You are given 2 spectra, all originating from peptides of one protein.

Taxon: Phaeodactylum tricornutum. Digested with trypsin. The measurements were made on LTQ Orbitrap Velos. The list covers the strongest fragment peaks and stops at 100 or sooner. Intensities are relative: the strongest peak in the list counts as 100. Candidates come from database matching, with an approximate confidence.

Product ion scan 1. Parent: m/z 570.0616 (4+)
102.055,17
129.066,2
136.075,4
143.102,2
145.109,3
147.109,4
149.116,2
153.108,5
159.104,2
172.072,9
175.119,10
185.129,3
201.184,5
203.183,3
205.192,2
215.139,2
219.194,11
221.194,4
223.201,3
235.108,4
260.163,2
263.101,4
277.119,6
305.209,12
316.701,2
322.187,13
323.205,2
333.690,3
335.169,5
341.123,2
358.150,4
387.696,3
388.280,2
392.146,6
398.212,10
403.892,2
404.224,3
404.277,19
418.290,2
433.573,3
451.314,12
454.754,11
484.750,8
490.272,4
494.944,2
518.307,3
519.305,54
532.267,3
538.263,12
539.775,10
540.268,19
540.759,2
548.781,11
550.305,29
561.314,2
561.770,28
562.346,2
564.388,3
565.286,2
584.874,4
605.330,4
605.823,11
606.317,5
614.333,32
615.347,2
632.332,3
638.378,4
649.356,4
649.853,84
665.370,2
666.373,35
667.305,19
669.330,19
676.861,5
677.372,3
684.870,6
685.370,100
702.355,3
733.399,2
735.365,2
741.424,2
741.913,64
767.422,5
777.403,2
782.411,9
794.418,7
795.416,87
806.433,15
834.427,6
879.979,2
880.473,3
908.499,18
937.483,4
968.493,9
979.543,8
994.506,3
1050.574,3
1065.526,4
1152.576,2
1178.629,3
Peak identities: 175.119 is y1 +R | 322.187 is y2 +F | 538.263 is y4 +SE | 667.305 is y5 +E | 550.305 is y6 2+ +K[+304.2054] | 614.333 is y7 2+ +Q | 649.853 is y8 2+ +A | 433.573 is y8 3+ | 685.370 is y9 2+ +A | 741.913 is y10 2+ +L | 494.944 is y10 3+ | 806.433 is y11 2+ +E | 879.979 is y12 2+ +F | 937.483 is y13 2+ +D | 404.277 is b1 +[+304.2054]-V | 519.305 is b2 +D | 666.373 is b3 +F | 795.416 is b4 +E | 908.499 is b5 +L | 979.543 is b6 +A | 1050.574 is b7 +A | 1178.629 is b8 +Q | 605.330 is y7-H2O 2+ | 605.823 is y7-NH3 2+ | 676.861 is y9-NH3 2+ | 733.399 is y10-NH3 2+ | 777.403 is b4-H2O | 638.378 is a3 | 767.422 is a4 | 185.129 is internal LA | 235.108 is internal DF-CO | 263.101 is internal DF | 277.119 is internal FE | 392.146 is internal DFE | 562.346 is internal K[+304.2054]E | 102.055 is immonium E | 880.473 is y12 2+ M+1
Likeliest peptide: [+304.2054]-VDFELAAQK[+304.2054]ESEFR (99%)

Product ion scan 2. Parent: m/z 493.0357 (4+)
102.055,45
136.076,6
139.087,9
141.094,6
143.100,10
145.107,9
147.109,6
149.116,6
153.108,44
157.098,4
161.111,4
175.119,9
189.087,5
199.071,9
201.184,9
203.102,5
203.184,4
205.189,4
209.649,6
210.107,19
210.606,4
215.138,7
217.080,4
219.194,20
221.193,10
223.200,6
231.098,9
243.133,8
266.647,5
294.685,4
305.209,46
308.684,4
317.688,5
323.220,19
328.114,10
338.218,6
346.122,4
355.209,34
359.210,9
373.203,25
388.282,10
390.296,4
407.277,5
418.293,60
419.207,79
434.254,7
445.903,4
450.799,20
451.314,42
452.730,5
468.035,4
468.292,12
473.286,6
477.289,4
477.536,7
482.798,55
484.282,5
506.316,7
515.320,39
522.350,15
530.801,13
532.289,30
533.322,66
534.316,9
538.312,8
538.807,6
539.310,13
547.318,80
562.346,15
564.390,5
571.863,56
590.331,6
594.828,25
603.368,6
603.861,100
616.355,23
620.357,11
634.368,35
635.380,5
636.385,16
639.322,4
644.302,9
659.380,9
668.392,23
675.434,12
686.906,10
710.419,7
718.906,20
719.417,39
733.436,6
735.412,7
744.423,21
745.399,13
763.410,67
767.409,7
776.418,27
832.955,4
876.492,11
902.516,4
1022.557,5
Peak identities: 175.119 is y1 +R | 419.207 is y3 +PM[+15.9949] | 210.107 is y3 2+ | 532.289 is y4 +L | 266.647 is y4 2+ | 482.798 is y5 2+ +K[+304.2054] | 547.318 is y6 2+ +E | 603.861 is y7 2+ +L | 718.906 is y9 2+ +TE | 776.418 is y10 2+ +D | 418.293 is b1 +[+304.2054]-I | 533.322 is b2 +D | 634.368 is b3 +T | 763.410 is b4 +E | 876.492 is b5 +L | 719.417 is b7 2+ +EK[+304.2054] | 355.209 is y3-CH4SO | 468.292 is y4-CH4SO | 450.799 is y5-CH4SO 2+ | 515.320 is y6-CH4SO 2+ | 538.312 is y6-H2O 2+ | 538.807 is y6-NH3 2+ | 571.863 is y7-CH4SO 2+ | 659.380 is y8-H2O 2+ | 686.906 is y9-CH4SO 2+ | 744.423 is y10-CH4SO 2+ | 767.409 is y10-H2O 2+ | 616.355 is b3-H2O | 745.399 is b4-H2O | 710.419 is b7-H2O 2+ | 390.296 is a1 | 735.412 is a4 | 189.087 is internal DT-CO | 199.071 is internal DT-H2O | 203.102 is internal TE-CO | 215.138 is internal EL-CO | 217.080 is internal DT | 231.098 is internal TE | 243.133 is internal EL | 328.114 is internal DTE-H2O | 346.122 is internal DTE | 562.346 is internal EK[+304.2054] | 675.434 is internal LEK[+304.2054] | 102.055 is immonium E | 305.209 is tag ion | 210.606 is y3 2+ M+1
Likeliest peptide: [+304.2054]-IDTELEK[+304.2054]LPM[+15.9949]R (99%)

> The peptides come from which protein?
Adenylosuccinate lyase (PTTT1_LOCUS28640, A0A8J9S8I6).

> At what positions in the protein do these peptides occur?
VDFELAAQKESEFR (85-98), IDTELEKLPMR (199-209).

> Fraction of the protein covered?
They account for 25 of the protein's 401 residues (6%).